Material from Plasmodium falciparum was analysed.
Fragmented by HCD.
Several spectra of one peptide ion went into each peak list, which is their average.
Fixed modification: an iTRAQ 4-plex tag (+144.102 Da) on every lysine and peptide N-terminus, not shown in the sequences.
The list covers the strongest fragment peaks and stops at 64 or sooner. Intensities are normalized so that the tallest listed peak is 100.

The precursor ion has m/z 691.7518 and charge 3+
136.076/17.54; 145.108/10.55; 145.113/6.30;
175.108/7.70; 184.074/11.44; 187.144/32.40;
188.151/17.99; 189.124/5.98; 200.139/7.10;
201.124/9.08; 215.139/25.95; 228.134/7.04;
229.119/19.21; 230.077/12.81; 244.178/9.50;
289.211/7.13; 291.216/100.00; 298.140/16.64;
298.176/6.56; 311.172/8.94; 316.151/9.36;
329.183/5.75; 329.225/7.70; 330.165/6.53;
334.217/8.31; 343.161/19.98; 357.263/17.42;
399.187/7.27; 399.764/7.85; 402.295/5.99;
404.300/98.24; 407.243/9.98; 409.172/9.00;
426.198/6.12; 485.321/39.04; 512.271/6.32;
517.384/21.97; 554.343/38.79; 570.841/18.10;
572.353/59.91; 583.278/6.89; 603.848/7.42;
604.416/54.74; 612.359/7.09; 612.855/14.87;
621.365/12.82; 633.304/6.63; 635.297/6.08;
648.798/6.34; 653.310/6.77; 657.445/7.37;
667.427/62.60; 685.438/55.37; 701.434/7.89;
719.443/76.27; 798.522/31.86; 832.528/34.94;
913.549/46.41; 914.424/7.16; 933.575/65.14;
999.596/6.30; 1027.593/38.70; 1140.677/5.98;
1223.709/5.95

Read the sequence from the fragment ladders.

Precursor m/z 691.7518 at 3+ works out to 2072.234 Da neutral mass.

The y ions, taken from the C-terminus, build up from water plus a proton (19.018):
y1 291.216: +272.198 = K(+144.10)
y2 404.300: +113.084 = L/I
y3 517.384: +113.084 = L/I
y4 604.416: +87.032 = S
y5 719.443: +115.027 = D
y6 832.528: +113.085 = L/I
y7 933.575: +101.047 = T
Going from the last y ion to the whole peptide (MH+): 1139.67 = unidentified residues

b ladder as read from the N-terminus, with a proton (1.007) as the base:
b1 244.178: +243.171 = V with the terminal +144.10
b2 357.263: +113.085 = L/I
b3 485.321: +128.058 = Q
b4 572.353: +87.032 = S
b5 685.438: +113.085 = L/I
b6 798.522: +113.084 = L/I
b7 913.549: +115.027 = D
b8 1027.593: +114.044 = N
b9 1140.677: +113.084 = L/I

VIQSILDNITIDSLIK is the matched peptide, and its calculated mass is 2072.234 Da. The mass differences alone cannot distinguish L from I.

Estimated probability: 0.99
Explained peaks: tag ion = 145.108, internal IT-28 = 187.144, internal NI-28 = 200.139, internal SI = 201.124, internal IT = 215.139, internal NI = 228.134, internal LD = 229.119, internal DN = 230.077, b1 = 244.178, y1 = 291.216, internal IDS-18 = 298.140, internal IQS-18 = 311.172, internal IDS = 316.151, internal IQS = 329.183, internal TID = 330.165, internal LDN = 343.161, b2 = 357.263, y2 = 404.300, b3 = 485.321, y3 = 517.384, b4-18 = 554.343, b4 = 572.353, y4 = 604.416, a5 = 657.445, b5-18 = 667.427, b5 = 685.438, y5-18 = 701.434, y5 = 719.443, b6 = 798.522, y6 = 832.528, b7 = 913.549, y7 = 933.575, a8 = 999.596, b8 = 1027.593, b9 = 1140.677, b10-18 = 1223.709